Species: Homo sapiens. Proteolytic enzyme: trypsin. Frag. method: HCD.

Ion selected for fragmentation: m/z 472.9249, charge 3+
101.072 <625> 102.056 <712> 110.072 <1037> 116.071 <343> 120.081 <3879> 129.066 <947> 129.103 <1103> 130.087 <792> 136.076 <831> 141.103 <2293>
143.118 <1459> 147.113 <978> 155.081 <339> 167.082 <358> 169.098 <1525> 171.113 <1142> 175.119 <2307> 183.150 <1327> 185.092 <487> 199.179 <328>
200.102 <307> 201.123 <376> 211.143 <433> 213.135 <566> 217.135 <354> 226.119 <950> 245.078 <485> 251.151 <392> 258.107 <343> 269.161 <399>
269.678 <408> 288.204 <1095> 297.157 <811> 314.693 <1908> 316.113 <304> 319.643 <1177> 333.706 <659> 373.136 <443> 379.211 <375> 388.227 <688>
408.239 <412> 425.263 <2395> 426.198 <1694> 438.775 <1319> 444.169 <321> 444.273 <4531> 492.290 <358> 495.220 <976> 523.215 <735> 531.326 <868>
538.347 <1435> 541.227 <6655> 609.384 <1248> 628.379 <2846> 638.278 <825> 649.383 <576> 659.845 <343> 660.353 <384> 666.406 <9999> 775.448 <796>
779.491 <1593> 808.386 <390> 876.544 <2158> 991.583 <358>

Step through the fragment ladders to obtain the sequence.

Since the precursor at m/z 472.9249 has charge 3+, its neutral mass is 1415.753 Da.

y ions: C-terminus first, starting mass water plus a proton (19.018):
y1 175.119: +156.101 = R
y2 288.204: +113.085 = L/I
y3 425.263: +137.059 = H
y4 538.347: +113.084 = L/I
y5 609.384: +71.037 = A
y6 666.406: +57.022 = G
y7 779.491: +113.085 = L/I
y8 876.544: +97.053 = P
Last y ion to MH+: 540.22 = residues left unassigned

We read the b series from the N-terminus, starting from a proton (1.007):
b2 169.098: +168.091 = perhaps A + P (order unknown)
b3 226.119: +57.021 = G
b4 297.157: +71.038 = A
b5 426.198: +129.041 = E
b6 541.227: +115.029 = D
b7 638.278: +97.051 = P
b9 808.386: +170.108 = perhaps A + V, or G + L/I (order unknown)

These steps get as far as {168.091}GAEDPLGALHLR, leaving the gaps open. L = Leu or Ile.

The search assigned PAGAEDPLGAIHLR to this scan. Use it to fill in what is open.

168.091 Da is PA, whose residues add up to 168.090.
Peptide mass: 1415.752 Da (calculated).

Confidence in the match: 0.99
Fragment assignments: 175.12 -> y1; 288.20 -> y2; 425.26 -> y3; 213.14 -> y3 2+; 538.35 -> y4; 269.68 -> y4 2+; 609.38 -> y5; 666.41 -> y6; 333.71 -> y6 2+; 779.49 -> y7; 876.54 -> y8; 438.78 -> y8 2+; 660.35 -> y13 2+; 169.10 -> b2; 226.12 -> b3; 297.16 -> b4; 426.20 -> b5; 541.23 -> b6; 638.28 -> b7; 808.39 -> b9; 408.24 -> y3-NH3; 649.38 -> y6-NH3; 523.22 -> b6-H2O; 141.10 -> a2; 269.16 -> a4; 101.07 -> internal AG-CO; 129.07 -> internal AG; 143.12 -> internal LG-CO; 171.11 -> internal LG; 183.15 -> internal PL-CO; 200.10 -> internal AGA; 211.14 -> internal PL; 245.08 -> internal ED; 251.15 -> internal IH; 258.11 -> internal GAE; 316.11 -> internal AED; 373.14 -> internal GAED; 379.21 -> internal GAIH; 102.06 -> imm E; 110.07 -> imm H